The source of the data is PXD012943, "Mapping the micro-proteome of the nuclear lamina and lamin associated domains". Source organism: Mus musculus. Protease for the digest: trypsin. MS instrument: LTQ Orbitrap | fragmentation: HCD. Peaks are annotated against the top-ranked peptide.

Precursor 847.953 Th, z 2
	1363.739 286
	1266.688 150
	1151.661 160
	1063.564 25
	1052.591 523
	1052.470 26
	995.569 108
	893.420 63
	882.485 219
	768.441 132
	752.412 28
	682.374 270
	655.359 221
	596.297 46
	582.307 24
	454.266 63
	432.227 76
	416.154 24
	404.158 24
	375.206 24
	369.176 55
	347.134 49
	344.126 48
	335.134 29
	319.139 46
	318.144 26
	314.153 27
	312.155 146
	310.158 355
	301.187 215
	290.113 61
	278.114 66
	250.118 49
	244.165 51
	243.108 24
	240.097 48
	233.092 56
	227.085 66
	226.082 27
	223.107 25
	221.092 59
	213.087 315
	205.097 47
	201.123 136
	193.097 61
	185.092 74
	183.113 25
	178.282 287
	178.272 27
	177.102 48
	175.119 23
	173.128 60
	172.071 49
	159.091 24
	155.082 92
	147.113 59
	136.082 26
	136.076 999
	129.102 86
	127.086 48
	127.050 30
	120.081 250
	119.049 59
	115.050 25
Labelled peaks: 1052.591 = y8 | 1363.739 = y11 | 682.374 = y11++ | 655.359 = y4 | 882.485 = y6 | 301.187 = y3 | 1151.661 = y9 | 1266.688 = y10 | 312.155 = PDV internal | 201.123 = b2 | 768.441 = y5 | 995.569 = y7 | 129.102 = y1-H2O | 173.128 = a2 | 147.113 = y1 | 369.176 = PDVG internal | 244.165 = y2 | 344.126 = MPD internal | 314.153 = b3-H2O | 183.113 = b2-H2O | 582.307 = NLK[Biotin] internal
Possible sequences:
#1 ISMPDVGLNLK[Biotin]GPK 90%
Modified residues: biotinylation on K11; Elemental formula: C75H127N19O21S2; Calculated mass: 1693.8895 Da; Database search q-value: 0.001; From protein: AHNAK nucleoprotein (Ahnak, E9Q616); Organism: Mus musculus; Observed mass: 1693.891 Da